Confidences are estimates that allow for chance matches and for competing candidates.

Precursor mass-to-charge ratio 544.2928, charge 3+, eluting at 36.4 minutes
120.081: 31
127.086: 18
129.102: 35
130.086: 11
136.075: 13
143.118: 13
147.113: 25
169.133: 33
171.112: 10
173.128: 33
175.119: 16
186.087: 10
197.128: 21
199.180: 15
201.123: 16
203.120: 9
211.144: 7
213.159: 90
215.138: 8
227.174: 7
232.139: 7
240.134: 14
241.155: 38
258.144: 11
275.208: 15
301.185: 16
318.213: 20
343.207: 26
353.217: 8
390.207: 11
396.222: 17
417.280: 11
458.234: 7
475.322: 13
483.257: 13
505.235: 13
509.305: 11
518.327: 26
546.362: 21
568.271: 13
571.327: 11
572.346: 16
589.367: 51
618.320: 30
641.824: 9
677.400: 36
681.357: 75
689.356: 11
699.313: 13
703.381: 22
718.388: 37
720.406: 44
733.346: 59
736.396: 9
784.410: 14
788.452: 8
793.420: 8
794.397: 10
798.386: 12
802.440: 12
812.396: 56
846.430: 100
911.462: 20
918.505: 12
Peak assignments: 147.11 y1 +K, 318.21 y2 +K[+43.0058], 417.28 y3 +V, 518.33 y4 +T, 589.37 y5 +A, 720.41 y6 +M, 211.14 b2 +LP, 353.22 b4 +AA, 509.31 b6 +GV, 681.36 b8 +GD, 812.40 b9 +M, 911.46 b10 +V, 129.10 y1-H2O, 130.09 y1-NH3, 301.19 y2-NH3, 703.38 y6-NH3, 240.13 int PAA, 396.22 int PAAGV
Peptide: LPAAGVGDMVMATVK[+43.0058]K - fairly confident
PTMs: carbamylation on K15 | Chemical formula: C70H123N19O21S2 | Error: -1.0 ppm | Explained intensity: 33% | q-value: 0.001 | Precursor neutral mass: 1629.857 Da | Residues whose order the peaks leave open: L1-P2, G5-V6, G7-D8

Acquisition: The sample analysed here came from Canis lupus lupus. Sample details: material: periodontal ligament stem cells. The digest was prepared with trypsin. MS/MS acquired on Q Exactive.